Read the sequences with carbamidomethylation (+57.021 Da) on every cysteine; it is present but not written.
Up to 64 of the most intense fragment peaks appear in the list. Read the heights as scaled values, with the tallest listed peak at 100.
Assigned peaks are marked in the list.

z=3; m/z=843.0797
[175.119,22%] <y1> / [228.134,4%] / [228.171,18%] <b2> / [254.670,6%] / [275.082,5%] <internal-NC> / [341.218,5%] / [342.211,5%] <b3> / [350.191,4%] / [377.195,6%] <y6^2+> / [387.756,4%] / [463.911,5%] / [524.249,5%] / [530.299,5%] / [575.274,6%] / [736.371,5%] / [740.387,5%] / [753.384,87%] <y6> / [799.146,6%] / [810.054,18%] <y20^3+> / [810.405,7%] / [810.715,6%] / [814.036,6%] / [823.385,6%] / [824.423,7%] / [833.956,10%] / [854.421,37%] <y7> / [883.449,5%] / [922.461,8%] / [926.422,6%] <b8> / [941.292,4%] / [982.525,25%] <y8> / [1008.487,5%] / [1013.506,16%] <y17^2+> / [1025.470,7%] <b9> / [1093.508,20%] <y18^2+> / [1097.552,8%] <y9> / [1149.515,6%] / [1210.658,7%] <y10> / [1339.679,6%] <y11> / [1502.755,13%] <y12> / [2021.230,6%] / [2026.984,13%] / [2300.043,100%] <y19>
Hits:
1. VKNCGGFYVYELDKTPACHLR | 0.99
Elemental formula: C112H171N31O32S2
Calculated monoisotopic mass: 2526.2148 Da
Precursor error: +1.0 ppm
Matched intensity: 73%
Bond coverage: 13 of 20
Source protein: UMOD/GP2/OIT3-like D8C domain-containing protein (NEMVEDRAFT_v1g242253, A7S1S9)
Species: Nematostella vectensis
Measured neutral mass: 2526.217 Da

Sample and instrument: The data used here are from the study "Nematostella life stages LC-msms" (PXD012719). The biological material was derived from Nematostella vectensis. The proteins were cleaved with trypsin. Mass spectrometer: Q Exactive. The peak lists were processed by MaxQuant, which moves fragments of known charge to their 1+ m/z.